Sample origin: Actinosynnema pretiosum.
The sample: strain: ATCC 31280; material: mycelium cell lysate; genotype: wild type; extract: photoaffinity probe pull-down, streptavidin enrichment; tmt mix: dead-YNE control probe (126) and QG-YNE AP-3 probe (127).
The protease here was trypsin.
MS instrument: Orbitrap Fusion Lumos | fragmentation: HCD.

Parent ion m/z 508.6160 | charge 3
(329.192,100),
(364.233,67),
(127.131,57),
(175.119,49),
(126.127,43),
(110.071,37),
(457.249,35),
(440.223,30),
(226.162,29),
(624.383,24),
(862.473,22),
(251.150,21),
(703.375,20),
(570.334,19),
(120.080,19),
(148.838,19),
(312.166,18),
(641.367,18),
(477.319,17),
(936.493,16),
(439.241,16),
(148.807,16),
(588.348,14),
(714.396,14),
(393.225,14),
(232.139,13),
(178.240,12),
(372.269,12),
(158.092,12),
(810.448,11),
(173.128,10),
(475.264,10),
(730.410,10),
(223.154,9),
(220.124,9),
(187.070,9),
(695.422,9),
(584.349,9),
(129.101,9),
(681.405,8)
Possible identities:
* LLHLFGEGSIQPGR	very strong, 99%
Mods: none
Molecular formula: C69H110N20O19
Theoretical neutral mass: 1522.8256 Da
Error: +0.4 ppm
Share of listed intensity explained: 60%
Protein match: Phenylalanine--tRNA ligase beta subunit (pheT, A0AA45L4P0)
Species: Actinosynnema pretiosum
Order not shown by the fragments: L1-H3, G8-S9
Peak annotations:
110.07 H immonium
120.08 F immonium
158.09 y1-NH3+
175.12 y1+
187.07 internal GE
223.15 internal LH-CO
232.14 y2+
251.15 internal LH
312.17 y3-NH3+
329.19 y3+
364.23 b3+
439.24 y4-H2O+
440.22 y4-NH3+
457.25 y4+
477.32 b4+
570.33 y5+
624.38 b5+
681.41 b6+
810.45 b7+
936.49 b9-H2O+